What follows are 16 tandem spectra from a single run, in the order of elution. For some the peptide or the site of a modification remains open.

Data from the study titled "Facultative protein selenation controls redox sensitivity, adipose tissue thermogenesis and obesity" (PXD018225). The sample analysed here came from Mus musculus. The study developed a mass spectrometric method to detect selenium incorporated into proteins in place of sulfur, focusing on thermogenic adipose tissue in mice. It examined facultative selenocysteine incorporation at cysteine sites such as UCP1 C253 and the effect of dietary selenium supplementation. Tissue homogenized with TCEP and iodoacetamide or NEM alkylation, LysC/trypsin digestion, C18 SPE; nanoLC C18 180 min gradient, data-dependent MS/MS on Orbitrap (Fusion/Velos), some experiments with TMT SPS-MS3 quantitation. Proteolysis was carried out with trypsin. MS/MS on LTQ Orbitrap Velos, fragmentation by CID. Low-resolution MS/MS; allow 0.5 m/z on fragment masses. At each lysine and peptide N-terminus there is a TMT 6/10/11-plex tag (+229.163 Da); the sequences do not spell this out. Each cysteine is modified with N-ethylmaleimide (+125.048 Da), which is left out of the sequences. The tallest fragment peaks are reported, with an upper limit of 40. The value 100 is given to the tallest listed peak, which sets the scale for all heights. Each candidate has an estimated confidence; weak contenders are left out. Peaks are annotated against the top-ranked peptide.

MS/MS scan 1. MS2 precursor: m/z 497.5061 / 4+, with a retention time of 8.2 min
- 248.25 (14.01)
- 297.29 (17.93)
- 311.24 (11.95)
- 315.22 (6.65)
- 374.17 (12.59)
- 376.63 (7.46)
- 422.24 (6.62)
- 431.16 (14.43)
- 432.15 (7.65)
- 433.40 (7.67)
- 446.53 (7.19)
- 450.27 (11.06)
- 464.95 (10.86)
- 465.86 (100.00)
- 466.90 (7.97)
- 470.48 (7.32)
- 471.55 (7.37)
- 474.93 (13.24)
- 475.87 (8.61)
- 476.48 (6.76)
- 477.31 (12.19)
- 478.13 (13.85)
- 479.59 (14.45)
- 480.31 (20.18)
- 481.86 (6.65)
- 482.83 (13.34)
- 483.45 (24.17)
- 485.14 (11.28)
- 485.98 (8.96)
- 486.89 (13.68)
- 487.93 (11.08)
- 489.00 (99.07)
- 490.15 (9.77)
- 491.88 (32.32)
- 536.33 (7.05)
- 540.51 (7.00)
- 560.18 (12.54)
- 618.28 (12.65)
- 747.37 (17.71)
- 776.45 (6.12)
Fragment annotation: no ion series assigned
Putative peptide: no confident match

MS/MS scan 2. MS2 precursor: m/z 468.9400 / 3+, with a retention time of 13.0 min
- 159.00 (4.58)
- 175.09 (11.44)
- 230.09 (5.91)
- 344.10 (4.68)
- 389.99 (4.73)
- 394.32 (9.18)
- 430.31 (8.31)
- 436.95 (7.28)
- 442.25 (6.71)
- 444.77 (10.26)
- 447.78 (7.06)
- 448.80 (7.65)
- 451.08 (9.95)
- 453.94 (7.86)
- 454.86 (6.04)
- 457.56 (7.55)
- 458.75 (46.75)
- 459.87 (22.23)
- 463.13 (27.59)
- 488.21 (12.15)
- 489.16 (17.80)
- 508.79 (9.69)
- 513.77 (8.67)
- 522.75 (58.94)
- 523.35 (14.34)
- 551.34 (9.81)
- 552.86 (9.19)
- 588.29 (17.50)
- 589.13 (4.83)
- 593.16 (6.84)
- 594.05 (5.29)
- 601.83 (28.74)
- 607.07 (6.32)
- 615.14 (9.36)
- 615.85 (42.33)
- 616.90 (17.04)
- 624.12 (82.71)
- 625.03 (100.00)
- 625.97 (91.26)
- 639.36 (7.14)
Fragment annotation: {"y_1 +R": 175.09, "y_3 +QW": 489.16, "y_5++ +KE": 488.21, "y_6++ +E": 552.86, "b_2 +AE": 430.31, "b_3++ +K": 394.32, "b_4++ +E": 458.75, "b_5++ +Q": 522.75, "b_6++ +W": 615.85, "y_2-NH3": 344.10, "b_5-H2O++": 513.77, "precursor-H2O+++": 463.13, "Imm-W": 159.00}
Putative peptide: AEKEQWR - 95%
Modified residues: only the fixed ones | Share of listed intensity explained: 34%

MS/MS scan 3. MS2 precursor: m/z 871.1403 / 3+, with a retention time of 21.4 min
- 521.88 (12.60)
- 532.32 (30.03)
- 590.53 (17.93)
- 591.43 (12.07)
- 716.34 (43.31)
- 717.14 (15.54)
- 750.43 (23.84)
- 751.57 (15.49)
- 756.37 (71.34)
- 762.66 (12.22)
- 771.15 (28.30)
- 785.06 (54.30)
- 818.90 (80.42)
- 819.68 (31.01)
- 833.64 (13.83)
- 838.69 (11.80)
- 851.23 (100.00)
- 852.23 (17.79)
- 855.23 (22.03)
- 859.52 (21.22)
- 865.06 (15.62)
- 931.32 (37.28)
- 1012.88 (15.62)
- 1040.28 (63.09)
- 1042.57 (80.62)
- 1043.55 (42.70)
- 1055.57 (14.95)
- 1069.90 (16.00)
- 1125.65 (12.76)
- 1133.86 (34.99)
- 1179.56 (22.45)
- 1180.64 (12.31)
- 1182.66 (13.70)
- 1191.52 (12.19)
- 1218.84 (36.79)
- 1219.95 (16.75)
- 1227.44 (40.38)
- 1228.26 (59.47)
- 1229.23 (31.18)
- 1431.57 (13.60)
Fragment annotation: {"b_8": 1431.57, "b_8++": 716.34, "b_9++ +H": 785.06, "b_5-H2O": 1125.65, "b_10++ or y_6": 833.64}
Putative peptide: TLKNCSSNHPLEWLMVR - 45% or none of these - 55%

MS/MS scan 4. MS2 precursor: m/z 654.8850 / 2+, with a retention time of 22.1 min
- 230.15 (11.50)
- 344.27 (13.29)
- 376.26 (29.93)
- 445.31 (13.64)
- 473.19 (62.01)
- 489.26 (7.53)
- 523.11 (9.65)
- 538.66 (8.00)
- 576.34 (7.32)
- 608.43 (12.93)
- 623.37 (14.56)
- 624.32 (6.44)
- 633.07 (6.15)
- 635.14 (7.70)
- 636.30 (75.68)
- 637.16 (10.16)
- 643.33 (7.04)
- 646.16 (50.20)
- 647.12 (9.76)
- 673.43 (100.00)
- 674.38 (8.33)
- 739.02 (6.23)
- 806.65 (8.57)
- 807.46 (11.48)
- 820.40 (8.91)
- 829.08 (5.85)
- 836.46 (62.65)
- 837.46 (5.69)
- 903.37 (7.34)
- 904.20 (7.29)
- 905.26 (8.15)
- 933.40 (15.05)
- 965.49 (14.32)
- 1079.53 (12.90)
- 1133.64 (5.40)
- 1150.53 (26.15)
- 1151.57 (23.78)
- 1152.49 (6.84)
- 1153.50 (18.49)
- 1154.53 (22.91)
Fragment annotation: {"y_1 +K": 376.26, "y_2 +I": 489.26, "y_3 +S": 576.34, "y_4 +P": 673.43, "y_5 +Y": 836.46, "y_6 +E": 965.49, "b_1 +N": 344.27, "b_2 +E": 473.19, "b_3 +Y": 636.30, "b_5 +PS": 820.40, "b_6 +I": 933.40, "a_2": 445.31, "a_3": 608.43, "precursor-H2O++": 646.16, "b_3 M+1": 637.16, "y_4 M+1": 674.38, "y_5 M+1": 837.46}
Putative peptide: NEYPSIK - 90%
Modified residues: only the fixed ones | Share of listed intensity explained: 66%

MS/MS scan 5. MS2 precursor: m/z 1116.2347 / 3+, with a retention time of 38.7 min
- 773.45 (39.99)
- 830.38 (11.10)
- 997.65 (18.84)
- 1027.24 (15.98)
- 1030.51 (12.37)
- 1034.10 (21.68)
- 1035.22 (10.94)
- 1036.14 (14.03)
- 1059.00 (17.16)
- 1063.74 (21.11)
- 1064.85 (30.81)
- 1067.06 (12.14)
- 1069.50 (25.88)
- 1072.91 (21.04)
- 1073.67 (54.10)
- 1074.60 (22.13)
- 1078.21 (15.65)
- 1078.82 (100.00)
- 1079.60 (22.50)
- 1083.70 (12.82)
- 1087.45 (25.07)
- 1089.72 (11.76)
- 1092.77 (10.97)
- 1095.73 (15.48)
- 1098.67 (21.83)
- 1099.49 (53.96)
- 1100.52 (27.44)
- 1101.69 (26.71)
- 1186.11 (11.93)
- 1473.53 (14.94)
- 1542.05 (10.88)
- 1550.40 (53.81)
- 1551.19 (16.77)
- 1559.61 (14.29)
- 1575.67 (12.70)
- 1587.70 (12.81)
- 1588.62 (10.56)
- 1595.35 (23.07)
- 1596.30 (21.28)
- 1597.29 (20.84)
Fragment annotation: no ion series assigned
Putative peptide: not identified

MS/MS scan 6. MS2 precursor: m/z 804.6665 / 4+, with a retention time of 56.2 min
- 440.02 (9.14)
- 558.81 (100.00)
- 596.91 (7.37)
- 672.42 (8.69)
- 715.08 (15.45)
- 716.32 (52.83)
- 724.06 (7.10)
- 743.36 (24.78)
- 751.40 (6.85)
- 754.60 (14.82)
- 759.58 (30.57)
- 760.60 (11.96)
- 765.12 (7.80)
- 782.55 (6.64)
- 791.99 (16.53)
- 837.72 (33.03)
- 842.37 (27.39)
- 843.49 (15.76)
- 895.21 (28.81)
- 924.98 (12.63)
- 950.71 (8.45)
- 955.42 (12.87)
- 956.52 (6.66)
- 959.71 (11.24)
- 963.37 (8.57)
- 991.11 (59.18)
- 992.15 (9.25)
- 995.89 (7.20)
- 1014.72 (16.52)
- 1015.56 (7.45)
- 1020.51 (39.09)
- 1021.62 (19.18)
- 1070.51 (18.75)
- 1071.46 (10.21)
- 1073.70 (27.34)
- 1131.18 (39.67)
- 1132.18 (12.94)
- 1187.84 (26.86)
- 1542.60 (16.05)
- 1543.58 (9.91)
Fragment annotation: {"y_8++": 724.06, "y_9++ +A": 759.58, "y_11++ +GV": 837.72, "y_11+++": 558.81, "y_12++ +D": 895.21, "y_12+++": 596.91, "y_13++ +E": 959.71, "y_14++ +C": 1073.70, "y_14+++": 716.32, "y_15++ +D": 1131.18, "y_15+++": 754.60, "y_16++ +L": 1187.84, "y_19+++ +CAV": 924.98, "y_20+++ +D": 963.37, "b_3 +VDC": 672.42, "b_4 +A": 743.36, "b_5 +V": 842.37, "b_6 +L": 955.42, "b_7 +D": 1070.51, "b_10 +CED": 1542.60, "b_19+++": 991.11, "b_20+++ +A": 1014.72, "y_13-H2O++": 950.71, "b_5 M+1": 843.49, "b_6 M+1": 956.52, "b_7 M+1": 1071.46, "b_10 M+1": 1543.58}
Putative peptide: VDCAVLDCEDGVAENKKNEAR - 99%
Modified residues: only the fixed ones | Share of listed intensity explained: 79%

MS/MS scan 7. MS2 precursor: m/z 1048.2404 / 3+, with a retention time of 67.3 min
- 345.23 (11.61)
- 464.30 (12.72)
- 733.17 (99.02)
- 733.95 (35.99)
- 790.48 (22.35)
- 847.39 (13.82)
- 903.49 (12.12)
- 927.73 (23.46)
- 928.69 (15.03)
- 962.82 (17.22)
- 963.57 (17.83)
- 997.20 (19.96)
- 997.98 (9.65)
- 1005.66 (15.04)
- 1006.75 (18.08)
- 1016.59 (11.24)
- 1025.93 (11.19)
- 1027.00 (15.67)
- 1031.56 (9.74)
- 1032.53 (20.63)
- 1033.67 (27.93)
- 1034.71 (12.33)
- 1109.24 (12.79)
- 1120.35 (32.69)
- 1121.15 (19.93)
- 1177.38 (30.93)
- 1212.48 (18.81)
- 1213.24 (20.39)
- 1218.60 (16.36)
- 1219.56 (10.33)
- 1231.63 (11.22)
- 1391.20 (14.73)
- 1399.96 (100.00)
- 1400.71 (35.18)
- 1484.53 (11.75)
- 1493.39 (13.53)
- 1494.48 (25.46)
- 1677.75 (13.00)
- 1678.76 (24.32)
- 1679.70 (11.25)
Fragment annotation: no ion series assigned
Putative peptide: no confident match

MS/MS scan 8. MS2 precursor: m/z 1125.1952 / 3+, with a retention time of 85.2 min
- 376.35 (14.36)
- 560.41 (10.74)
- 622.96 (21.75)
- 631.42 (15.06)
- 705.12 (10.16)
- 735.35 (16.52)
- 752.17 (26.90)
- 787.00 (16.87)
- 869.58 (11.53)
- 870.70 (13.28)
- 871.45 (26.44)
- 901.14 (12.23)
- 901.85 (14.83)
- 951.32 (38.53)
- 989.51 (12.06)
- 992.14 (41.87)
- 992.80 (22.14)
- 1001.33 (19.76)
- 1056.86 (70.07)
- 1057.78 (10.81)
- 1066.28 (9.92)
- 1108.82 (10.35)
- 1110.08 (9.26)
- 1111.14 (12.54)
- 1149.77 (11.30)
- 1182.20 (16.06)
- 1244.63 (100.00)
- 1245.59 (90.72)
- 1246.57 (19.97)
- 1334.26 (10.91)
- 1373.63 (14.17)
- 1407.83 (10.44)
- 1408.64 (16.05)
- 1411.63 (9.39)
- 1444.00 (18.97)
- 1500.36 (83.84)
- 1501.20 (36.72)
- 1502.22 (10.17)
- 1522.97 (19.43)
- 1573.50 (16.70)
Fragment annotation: {"y_1 +K": 376.35, "y_3 +AI": 560.41, "y_4 +A": 631.42, "y_8": 989.51, "y_11 +PSA": 1244.63, "y_11++": 622.96, "y_12 +E": 1373.63, "y_15++ +CVT": 901.85, "b_4": 735.35, "b_13++": 1001.33, "b_22++": 1407.83, "b_13-H2O++": 992.14, "b_14-H2O++": 1056.86, "y_11 M+1": 1245.59}
Putative peptide: M(+15.99)TEQPMM(+15.99)CAYCVTEPSAGSDVAAIK - 45% or M(+15.99)TEQPM(+15.99)MCAYCVTEPSAGSDVAAIK - 45% or none of these - 10%
Positional isomers that this scan does not fully resolve.

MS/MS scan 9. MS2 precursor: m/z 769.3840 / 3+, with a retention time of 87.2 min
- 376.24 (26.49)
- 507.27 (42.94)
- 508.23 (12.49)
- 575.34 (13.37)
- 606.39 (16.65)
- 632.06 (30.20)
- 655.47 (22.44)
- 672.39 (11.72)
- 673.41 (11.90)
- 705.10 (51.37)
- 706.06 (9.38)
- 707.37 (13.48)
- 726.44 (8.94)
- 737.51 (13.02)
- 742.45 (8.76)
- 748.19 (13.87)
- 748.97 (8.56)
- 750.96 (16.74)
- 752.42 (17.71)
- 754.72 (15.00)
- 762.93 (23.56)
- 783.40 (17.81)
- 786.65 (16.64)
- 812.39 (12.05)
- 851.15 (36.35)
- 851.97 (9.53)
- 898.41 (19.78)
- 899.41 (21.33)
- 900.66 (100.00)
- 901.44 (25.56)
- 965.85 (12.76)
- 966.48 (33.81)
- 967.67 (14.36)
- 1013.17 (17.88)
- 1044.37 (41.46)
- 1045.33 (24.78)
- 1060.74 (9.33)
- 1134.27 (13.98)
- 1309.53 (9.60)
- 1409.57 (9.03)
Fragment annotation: {"y_1 +K": 376.24, "y_2 +M": 507.27, "y_3 +V": 606.39, "y_5 +YE": 898.41, "y_9++": 632.06, "b_7": 1044.37, "b_10 +PPA": 1309.53, "b_10++": 655.47, "b_11++ +V": 705.10, "b_12++ +Y": 786.65, "b_13++ +E": 851.15, "b_14++ +V": 900.66, "b_15++ +M": 965.85, "y_2 M+1": 508.23, "b_7 M+1": 1045.33}
Putative peptide: MDAPDGCPPAVYEVMK - 90%
Modified residues: only the fixed ones | Share of listed intensity explained: 56%

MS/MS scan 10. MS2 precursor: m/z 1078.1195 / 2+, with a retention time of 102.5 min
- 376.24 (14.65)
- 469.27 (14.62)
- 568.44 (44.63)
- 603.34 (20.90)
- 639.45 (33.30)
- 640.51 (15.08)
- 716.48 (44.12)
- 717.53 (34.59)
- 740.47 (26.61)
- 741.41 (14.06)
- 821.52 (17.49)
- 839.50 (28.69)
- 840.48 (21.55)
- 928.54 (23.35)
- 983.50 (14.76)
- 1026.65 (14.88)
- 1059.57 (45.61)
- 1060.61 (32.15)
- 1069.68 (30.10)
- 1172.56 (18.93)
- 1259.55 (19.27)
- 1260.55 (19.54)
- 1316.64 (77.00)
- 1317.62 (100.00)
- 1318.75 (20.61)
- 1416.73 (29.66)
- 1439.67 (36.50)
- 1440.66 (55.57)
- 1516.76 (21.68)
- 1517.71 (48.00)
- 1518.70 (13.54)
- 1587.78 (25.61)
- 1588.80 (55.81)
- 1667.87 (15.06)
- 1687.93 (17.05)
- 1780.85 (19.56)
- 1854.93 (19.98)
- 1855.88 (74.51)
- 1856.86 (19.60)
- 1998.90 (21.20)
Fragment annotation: {"y_1 +K": 376.24, "y_3 +NL": 603.34, "y_4 +L": 716.48, "y_6 +CD": 1059.57, "y_7 +I": 1172.56, "y_8 +S": 1259.55, "y_9 +G": 1316.64, "y_11 +TV": 1516.76, "y_12 +A": 1587.78, "y_15 +PAV": 1854.93, "b_3 +APA": 469.27, "b_4 +V": 568.44, "b_5 +A": 639.45, "b_6 +T": 740.47, "b_7 +V": 839.50, "b_9 +GS": 983.50, "b_12 +ICD": 1439.67, "b_7-H2O": 821.52, "b_5 M+1": 640.51, "b_6 M+1": 741.41, "y_6 M+1": 1060.61}
Putative peptide: APAVATVGSICDLNLK - 99%
Modified residues: only the fixed ones | Share of listed intensity explained: 48%

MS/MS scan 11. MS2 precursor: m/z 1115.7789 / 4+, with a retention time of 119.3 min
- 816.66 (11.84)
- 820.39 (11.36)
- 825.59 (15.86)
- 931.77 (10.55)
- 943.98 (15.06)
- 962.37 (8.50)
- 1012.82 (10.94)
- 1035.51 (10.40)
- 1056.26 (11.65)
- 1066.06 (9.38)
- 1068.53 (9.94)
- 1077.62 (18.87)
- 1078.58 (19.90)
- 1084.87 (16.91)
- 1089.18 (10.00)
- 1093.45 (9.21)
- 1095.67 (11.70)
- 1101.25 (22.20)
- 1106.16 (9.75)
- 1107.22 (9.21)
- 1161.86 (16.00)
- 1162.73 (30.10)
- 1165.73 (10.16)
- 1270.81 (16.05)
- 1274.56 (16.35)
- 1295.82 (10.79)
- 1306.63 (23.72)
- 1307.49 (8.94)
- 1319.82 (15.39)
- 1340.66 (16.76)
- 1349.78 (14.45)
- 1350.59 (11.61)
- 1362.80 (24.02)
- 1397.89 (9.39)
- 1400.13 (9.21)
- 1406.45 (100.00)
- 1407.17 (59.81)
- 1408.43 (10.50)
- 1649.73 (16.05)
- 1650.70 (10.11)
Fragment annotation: {"y_5": 820.39, "y_8 +GSA": 1035.51, "y_11 +LME": 1408.43, "y_14 +PSG": 1649.73, "y_14++": 825.59, "b_14++": 962.37, "b_16++ +TE": 1077.62, "b_17++ +G": 1106.16, "b_18++ +L": 1162.73, "b_20++ +SE": 1270.81, "b_22++ +AS": 1349.78, "b_23++ +L": 1406.45, "b_22-H2O++": 1340.66, "y_14 M+1": 1650.70}
Putative peptide: LEDQMQEDREEGSFTEGLSEASLPSGLMEGSAEDAEK - 90%
Modified residues: only the fixed ones | Share of listed intensity explained: 42%

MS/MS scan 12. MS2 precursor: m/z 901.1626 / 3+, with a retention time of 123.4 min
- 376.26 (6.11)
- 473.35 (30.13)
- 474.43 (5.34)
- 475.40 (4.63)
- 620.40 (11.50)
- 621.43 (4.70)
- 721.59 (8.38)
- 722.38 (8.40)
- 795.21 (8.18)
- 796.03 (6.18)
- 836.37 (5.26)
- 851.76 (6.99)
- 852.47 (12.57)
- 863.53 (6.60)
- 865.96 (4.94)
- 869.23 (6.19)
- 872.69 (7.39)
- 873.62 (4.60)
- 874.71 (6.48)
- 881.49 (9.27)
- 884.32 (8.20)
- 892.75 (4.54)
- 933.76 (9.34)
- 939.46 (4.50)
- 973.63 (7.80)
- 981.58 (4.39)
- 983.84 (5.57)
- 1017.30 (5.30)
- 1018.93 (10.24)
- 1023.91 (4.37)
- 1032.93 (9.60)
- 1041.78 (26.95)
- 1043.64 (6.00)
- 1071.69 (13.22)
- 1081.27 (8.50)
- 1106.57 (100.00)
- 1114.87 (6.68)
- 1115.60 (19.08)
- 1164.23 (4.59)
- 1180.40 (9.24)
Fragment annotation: {"y_1 +K": 376.26, "y_2 +P": 473.35, "y_4 +TF": 721.59, "y_5 +D": 836.37, "b_11++": 722.38, "b_13++ +FL": 852.47, "b_14++ +Y": 933.76, "y_6-H2O": 981.58, "b_17-H2O++": 1106.57, "y_3 or b_3": 620.40, "y_16++ or b_16++": 1041.78, "y_2 M+1": 474.43}
Putative peptide: QYVSPVNPSQLFLYDTFPK - 80% or none of these - 20%

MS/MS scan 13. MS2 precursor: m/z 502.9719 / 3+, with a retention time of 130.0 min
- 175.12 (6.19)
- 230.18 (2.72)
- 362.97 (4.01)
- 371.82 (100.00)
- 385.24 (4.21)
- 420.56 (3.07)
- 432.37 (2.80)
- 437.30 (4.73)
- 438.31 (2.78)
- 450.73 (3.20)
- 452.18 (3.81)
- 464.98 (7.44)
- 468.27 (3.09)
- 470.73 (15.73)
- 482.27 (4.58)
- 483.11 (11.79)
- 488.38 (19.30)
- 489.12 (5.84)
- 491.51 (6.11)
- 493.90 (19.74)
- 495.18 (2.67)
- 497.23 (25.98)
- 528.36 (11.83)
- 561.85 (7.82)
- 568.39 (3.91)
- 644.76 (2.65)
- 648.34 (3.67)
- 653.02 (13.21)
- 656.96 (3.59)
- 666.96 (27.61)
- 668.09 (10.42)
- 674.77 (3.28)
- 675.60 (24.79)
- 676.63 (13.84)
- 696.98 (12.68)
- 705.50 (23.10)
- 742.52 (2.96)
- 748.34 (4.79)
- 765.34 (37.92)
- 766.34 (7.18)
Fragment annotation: {"y_1 +R": 175.12, "y_4 +LTV": 488.38, "b_4": 648.34, "b_5 +G": 705.50, "b_7++ +GT": 432.37, "b_11++": 666.96, "precursor-H2O+++": 497.23}
Putative peptide: LTFGGGTRLTVR - 30% or none of these - 70%

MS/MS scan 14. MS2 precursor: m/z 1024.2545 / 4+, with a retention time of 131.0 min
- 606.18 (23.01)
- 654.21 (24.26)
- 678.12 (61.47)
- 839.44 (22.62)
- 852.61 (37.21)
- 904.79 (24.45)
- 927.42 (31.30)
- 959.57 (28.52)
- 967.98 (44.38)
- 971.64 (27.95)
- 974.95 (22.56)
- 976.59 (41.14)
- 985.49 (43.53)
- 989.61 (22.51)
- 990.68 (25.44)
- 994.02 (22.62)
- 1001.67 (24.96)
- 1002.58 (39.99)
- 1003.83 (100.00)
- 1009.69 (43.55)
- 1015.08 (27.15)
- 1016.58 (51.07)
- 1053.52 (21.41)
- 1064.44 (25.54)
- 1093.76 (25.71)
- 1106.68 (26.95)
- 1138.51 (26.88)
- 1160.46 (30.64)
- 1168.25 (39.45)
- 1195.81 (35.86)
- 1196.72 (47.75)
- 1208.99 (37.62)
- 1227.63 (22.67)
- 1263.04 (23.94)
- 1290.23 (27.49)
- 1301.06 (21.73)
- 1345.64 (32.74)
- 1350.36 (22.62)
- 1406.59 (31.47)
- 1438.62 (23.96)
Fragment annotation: no ion series assigned
Putative peptide: no peptide assigned

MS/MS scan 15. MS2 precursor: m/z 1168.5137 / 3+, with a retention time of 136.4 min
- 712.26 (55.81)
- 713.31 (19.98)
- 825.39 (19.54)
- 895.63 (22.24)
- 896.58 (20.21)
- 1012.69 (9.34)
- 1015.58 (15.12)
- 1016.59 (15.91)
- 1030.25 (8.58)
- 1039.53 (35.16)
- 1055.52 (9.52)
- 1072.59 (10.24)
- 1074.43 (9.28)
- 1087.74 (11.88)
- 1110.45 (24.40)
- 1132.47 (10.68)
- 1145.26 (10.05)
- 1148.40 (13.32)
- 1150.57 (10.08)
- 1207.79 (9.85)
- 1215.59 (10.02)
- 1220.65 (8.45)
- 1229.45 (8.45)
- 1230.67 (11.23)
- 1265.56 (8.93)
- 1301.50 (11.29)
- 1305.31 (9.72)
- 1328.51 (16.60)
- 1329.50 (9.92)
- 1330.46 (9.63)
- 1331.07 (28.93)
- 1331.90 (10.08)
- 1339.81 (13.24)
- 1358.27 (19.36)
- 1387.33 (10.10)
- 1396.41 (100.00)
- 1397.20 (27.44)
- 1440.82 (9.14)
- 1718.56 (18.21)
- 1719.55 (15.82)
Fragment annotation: no ion series assigned
Putative peptide: unknown

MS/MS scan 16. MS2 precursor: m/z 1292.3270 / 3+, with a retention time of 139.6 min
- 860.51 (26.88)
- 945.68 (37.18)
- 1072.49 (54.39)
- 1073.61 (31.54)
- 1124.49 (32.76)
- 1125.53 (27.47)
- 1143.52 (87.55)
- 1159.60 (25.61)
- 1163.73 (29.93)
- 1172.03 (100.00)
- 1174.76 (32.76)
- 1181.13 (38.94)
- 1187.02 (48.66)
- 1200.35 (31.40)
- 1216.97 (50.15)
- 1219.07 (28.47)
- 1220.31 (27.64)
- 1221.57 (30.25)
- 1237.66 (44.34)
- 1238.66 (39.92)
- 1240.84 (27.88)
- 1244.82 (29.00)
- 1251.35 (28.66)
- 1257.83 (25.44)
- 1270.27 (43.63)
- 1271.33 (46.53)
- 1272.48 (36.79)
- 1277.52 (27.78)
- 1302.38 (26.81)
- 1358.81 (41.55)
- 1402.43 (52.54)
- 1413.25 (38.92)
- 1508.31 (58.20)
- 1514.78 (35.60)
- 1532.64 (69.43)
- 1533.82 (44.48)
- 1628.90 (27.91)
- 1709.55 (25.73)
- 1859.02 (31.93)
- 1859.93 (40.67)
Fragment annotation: {"y_5": 860.51, "y_7 +PD": 1072.49, "y_8 +S": 1159.60, "y_11 +PYL": 1532.64, "y_12++ +K": 945.68, "y_16++": 1181.13, "y_17++ +I": 1237.66, "y_24++": 1709.55, "b_7": 1143.52, "b_15++": 1172.03, "b_18++ +PYL": 1358.81, "b_19++ +S": 1402.43, "b_21++ +PD": 1508.31, "y_18++ or b_17++": 1302.38, "b_10 or y_11-H2O": 1514.78, "y_7 M+1": 1073.61, "y_11 M+1": 1533.82}
Putative peptide: DIYYNNMEEICGGEKPYLSPDILEEK - 90%
Modified residues: only the fixed ones | Share of listed intensity explained: 51%